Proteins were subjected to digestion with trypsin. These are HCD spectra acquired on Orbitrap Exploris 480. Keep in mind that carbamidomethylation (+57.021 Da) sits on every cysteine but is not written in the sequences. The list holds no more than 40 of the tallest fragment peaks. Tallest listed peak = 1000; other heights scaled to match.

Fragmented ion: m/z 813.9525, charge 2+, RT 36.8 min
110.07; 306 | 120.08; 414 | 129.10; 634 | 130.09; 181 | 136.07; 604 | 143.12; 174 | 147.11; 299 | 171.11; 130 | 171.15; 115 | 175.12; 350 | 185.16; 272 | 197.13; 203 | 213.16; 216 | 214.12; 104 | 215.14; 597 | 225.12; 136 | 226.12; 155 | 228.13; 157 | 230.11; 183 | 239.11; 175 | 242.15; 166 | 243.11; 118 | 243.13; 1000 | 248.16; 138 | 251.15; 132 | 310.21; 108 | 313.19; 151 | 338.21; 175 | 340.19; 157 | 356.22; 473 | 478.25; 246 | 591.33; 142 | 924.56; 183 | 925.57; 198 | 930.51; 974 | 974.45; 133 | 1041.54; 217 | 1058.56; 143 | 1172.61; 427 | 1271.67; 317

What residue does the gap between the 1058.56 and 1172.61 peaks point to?
The distance between the peaks is 114.05, which fits the residue mass of asparagine (N), 114.04.

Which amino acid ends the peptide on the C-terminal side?
That is lysine (K).

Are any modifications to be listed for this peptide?
No, there is none to report.

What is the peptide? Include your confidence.
1. ELIVNQPLEITETK: 99%

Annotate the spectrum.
{"147.11": "y1", "248.16": "y2", "478.25": "y4", "591.33": "y5", "930.51": "y8", "1058.56": "y9", "1172.61": "y10", "1271.67": "y11", "243.13": "b2", "356.22": "b3", "129.10": "y1-H2O", "130.09": "y1-NH3", "1041.54": "y9-NH3", "225.12": "b2-H2O", "338.21": "b3-H2O", "215.14": "a2", "185.16": "internal-IV-CO", "213.16": "internal-IV", "214.12": "internal-VN", "226.12": "internal-QP", "243.11": "internal-NQ"}

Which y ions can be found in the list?
y1, y2, y4, y5, y8, y9, y10 and y11.

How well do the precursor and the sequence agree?
Using the theoretical m/z of 813.9511, one obtains an error of +1.7 ppm.

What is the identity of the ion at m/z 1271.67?
m/z 1271.67 represents y11, namely the last 11 residues (VNQPLEITETK), charge 1+.